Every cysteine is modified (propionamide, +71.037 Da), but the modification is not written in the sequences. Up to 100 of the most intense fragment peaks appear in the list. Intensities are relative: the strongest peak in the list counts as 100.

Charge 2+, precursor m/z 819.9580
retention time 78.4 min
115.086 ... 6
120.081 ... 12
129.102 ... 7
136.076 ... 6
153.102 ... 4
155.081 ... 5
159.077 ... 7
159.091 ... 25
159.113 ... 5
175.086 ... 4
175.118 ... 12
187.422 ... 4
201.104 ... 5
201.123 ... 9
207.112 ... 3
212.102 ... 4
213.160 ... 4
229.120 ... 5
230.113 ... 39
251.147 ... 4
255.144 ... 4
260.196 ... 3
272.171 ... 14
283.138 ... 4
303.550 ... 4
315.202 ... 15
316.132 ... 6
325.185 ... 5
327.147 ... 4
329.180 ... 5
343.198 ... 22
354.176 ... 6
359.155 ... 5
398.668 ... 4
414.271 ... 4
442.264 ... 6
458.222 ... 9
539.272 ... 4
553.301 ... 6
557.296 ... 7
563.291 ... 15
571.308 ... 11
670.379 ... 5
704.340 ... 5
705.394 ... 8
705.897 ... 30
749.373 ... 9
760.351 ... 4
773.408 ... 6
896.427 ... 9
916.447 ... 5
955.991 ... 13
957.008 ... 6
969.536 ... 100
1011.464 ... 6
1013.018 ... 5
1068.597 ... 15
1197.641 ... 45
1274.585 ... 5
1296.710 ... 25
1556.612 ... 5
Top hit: no confident match

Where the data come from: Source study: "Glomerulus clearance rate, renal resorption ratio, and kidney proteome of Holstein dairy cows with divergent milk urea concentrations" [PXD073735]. Biological source: Bos taurus. The sample: strain: German Holstein; material: kidney cortex and medulla; medium: total mixed ration, 15% crude protein. For digestion, trypsin was used. Instrument = Q Exactive HF.